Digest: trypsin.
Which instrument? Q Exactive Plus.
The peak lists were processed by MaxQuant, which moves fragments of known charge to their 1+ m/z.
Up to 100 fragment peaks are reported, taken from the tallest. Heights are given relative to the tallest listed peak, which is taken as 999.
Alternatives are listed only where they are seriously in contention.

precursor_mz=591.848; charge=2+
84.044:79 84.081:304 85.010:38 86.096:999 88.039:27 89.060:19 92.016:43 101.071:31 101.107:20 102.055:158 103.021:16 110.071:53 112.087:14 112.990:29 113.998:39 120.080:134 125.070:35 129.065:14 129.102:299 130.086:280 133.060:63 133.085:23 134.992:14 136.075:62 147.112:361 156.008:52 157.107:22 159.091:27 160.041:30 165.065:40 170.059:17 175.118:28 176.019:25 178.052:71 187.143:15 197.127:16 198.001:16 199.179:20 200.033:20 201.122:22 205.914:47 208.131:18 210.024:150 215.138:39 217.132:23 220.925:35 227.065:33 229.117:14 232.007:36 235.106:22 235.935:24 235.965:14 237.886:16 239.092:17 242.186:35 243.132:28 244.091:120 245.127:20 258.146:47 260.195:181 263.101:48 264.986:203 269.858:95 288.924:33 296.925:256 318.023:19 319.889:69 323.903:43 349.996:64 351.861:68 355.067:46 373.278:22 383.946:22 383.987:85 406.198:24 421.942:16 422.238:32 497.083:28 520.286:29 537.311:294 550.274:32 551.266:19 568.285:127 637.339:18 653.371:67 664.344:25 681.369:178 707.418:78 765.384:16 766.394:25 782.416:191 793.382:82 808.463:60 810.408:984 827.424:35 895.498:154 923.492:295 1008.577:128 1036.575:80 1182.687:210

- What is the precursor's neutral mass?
  Multiplying (m/z − 1.00728) by 2 gives a neutral mass of 1181.681 Da.

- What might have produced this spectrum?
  {"RFYTIEILK": "near certain"}

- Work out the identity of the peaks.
  immonium E-H2O 84.044, immonium K-NH3 84.081, immonium L/I 86.096, immonium K 101.107, immonium E 102.055, immonium R-NH3 112.087, immonium F 120.080, y(1)-H2O 129.102, y(1)-NH3 130.086, immonium Y 136.075, y(1) 147.112, internal TI-CO 187.143, internal TI-H2O 197.127, internal TI 215.138, y(2)-H2O 242.186, internal IE 243.132, y(2) 260.195, y(3) 373.278, b(4)-H2O 550.274, b(4) 568.285, a(5) 653.371, b(5)-NH3 664.344, b(5) 681.369, a(6) 782.416, b(6)-NH3 793.382, b(6) 810.408, a(7) 895.498, b(7) 923.492, y(8)-H2O 1008.577, b(8) 1036.575, parent 1182.687

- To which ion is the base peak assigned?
  Peak m/z 86.096 -> immonium L/I: the immonium ion of leucine or isoleucine.

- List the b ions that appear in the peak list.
  b4, b5, b6, b7 and b8.